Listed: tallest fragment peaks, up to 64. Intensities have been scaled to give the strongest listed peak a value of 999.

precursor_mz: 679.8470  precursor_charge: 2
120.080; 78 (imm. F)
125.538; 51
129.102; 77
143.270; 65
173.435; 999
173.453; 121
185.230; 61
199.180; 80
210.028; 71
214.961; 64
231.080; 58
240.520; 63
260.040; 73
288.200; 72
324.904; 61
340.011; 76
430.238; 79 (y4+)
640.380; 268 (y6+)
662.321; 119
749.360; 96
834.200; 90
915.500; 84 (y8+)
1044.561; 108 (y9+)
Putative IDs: {"QWEFQPLPASR": "90%"}
Mods: none
Chemical formula: C63H91N17O17
Error: +1.1 ppm
Backbone bonds with an ion: 4 of 10
Protein: BTB/POZ domain-containing protein KCTD19 (Kctd19, Q562E2)
Location: 650-660
Stretches of unproven order: Q1-W2, F4-Q5, P6-L7, P8-R11

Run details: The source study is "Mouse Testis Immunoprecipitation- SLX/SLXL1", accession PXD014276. organism=Mus musculus. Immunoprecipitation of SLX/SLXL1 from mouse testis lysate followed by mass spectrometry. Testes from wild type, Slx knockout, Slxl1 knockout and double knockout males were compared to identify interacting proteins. Protein cleavage by trypsin. Spectra were acquired by HCD fragmentation.